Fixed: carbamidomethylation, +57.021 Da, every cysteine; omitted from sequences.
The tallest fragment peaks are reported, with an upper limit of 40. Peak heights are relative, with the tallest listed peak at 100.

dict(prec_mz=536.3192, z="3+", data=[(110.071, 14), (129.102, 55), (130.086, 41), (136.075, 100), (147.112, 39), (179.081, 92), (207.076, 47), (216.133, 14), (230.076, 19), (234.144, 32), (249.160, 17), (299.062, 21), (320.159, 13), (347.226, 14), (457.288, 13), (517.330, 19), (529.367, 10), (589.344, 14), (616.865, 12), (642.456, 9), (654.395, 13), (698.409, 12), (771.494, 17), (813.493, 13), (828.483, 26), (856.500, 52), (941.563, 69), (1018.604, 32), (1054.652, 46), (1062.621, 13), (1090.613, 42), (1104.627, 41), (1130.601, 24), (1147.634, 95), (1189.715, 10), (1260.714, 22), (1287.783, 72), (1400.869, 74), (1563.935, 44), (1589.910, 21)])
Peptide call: (+43.01)-YLLRPLGPHGLLSK
P(correct): 0.90
Molecular formula: C75H123N21O18; Calculated mass: 1605.9355 Da; Precursor error: +0.2 ppm; Protein: Heparanase (HPSE, Q9Y251); Protein positions: 478-491; Precursor neutral mass: 1605.936 Da; Order not shown by the fragments: L3-R4, P5-G7
Explained peaks:
110.071,imm H
129.102,y1-H2O
130.086,y1-NH3
136.075,imm Y
147.112,y1
179.081,a1
207.076,b1
216.133,y2-H2O
234.144,y2
320.159,b2
347.226,y3
517.330,y5
589.344,b4
654.395,y6
856.500,b7
1018.604,y10
1062.621,a9
1090.613,b9
1130.601,b10-NH3
1147.634,b10
1260.714,b11
1287.783,y12
1400.869,y13

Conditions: The sample analysed here came from Homo sapiens. Conditions of this sample: strain: peripheral blood mononuclear cells; material: whole cell lysate; extract: affinity pull-down on immobilised UNC0965 (biotinylated UNC0638). The proteins had been digested by trypsin. Spectra were acquired on Q Exactive. Where isotope peaks gave a fragment's charge, it was converted to its singly charged m/z.